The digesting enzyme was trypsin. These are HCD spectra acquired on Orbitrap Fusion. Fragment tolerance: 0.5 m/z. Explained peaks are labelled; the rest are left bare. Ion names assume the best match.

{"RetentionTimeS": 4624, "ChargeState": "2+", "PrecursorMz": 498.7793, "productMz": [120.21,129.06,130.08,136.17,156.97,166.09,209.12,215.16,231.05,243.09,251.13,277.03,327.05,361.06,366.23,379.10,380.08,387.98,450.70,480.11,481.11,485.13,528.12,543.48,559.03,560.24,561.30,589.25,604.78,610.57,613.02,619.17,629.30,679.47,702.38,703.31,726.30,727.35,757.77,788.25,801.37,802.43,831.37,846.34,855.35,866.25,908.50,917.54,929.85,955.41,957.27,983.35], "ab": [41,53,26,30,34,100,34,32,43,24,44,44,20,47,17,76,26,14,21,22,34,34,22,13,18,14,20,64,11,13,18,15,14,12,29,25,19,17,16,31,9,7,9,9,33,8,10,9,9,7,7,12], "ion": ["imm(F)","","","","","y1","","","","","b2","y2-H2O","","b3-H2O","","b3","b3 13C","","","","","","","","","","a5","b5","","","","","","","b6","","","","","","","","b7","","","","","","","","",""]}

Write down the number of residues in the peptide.
Its length is 8 residues.

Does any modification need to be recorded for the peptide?
None to report.

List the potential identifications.
HLQPLLEF 98%

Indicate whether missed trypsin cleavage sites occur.
Zero.

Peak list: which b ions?
b2, b3, b5, b6 and b7.